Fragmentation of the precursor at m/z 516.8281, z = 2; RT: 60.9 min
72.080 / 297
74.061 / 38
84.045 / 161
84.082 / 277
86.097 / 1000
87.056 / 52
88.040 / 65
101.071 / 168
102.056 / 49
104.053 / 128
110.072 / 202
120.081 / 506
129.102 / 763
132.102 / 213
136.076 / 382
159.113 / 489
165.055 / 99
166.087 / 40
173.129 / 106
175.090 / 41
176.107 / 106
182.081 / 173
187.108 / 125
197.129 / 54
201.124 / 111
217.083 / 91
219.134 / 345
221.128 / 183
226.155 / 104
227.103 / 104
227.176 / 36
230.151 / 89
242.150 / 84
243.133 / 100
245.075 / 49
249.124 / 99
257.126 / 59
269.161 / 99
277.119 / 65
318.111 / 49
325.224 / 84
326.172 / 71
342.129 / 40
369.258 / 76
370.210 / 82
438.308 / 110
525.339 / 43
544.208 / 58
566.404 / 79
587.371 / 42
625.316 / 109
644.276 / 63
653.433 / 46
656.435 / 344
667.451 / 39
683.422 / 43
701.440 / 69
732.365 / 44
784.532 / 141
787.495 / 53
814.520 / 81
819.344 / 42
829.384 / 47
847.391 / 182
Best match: FTKPKVISL, very strong, 99%
Modifications: none | Elemental formula: C50H85N11O12 | Share of listed intensity explained: 43% | Cleavages seen: 5 of 8
Fragment assignments: 86.097 (L/I immonium) | 120.081 (F immonium) | 219.134 (y2) | 656.435 (y6) | 72.080 (V immonium) | 84.082 (K-NH3 immonium) | 132.102 (y1) | 221.128 (a2) | 784.532 (y7) | 201.124 (y2-H2O) | 438.308 (internal PKVI) | 249.124 (b2) | 325.224 (internal PKV) | 814.520 (b7) | 701.440 (b6) | 525.339 (internal PKVIS) | 683.422 (b6-H2O) | 74.061 (T immonium)

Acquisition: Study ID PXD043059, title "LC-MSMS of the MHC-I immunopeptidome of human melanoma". The sample was sourced from Homo sapiens. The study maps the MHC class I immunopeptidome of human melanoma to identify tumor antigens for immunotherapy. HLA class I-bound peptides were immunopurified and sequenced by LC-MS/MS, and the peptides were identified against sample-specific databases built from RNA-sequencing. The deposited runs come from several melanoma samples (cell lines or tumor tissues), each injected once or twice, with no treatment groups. Conditions of this sample: extract: MHC class I immunoprecipitated peptides. The experiment did not involve protease digestion of the sample. Mass spectrometer used: orbitrap.